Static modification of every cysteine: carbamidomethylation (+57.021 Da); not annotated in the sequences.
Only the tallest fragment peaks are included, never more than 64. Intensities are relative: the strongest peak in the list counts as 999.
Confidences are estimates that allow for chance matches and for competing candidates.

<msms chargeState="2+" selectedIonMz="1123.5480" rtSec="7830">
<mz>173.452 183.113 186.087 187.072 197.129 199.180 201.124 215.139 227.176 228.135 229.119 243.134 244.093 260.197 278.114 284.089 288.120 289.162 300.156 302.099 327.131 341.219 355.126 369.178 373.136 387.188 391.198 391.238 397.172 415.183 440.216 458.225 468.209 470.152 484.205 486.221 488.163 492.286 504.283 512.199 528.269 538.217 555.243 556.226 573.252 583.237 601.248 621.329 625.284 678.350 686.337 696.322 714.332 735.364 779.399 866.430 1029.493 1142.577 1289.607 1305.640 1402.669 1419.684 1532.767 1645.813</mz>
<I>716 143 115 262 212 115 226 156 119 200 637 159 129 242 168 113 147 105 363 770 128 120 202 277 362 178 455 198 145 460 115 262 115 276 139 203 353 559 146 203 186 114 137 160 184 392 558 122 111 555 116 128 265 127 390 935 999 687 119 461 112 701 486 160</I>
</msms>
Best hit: IDAN[+0.9840]GEIINYLYSTGETMLK
Chance of being right: 98%
Modified residues: deamidation on N4
Molecular formula: C99H156N22O35S
Error: -0.4 ppm
Bonds covered: 16 of 19
Taxon: Fusobacterium nucleatum
Measured neutral mass: 2245.081 Da
Stretches of unproven order: I1-D2, G5-E6, L19-K20
Annotated peaks:
260.197,y2
391.238,y3
492.286,y4
621.329,y5
678.350,y6
779.399,y7
866.430,y8
1029.493,y9
1142.577,y10
1305.640,y11
1419.684,y12
1532.767,y13
229.119,b2
300.156,b3
415.183,b4
601.248,b6
714.332,b7
1402.669,y12-NH3
397.172,b4-H2O
583.237,b6-H2O
696.322,b7-H2O
201.124,a2
387.188,a4
573.252,a6
686.337,a7
187.072,internal-DA
199.180,internal-II-CO
215.139,internal-EI-CO
227.176,internal-II
228.135,internal-IN
243.134,internal-EI
244.093,internal-AN[+0.9840]G
278.114,internal-NY
288.120,internal-TGE
302.099,internal-DAN[+0.9840]
341.219,internal-IIN
373.136,internal-AN[+0.9840]GE
391.198,internal-INY
440.216,internal-YLY
504.283,internal-IINY

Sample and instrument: Organism of origin: Fusobacterium nucleatum subsp. nucleatum ATCC 23726. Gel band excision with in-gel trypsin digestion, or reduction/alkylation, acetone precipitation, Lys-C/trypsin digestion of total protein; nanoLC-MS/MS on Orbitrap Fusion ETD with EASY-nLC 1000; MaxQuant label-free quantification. Sample conditions: strain: ATCC 23726; material: cells; genome: NZ_CP028109.1. Digestion protease: trypsin. Acquisition: HCD on Orbitrap Fusion.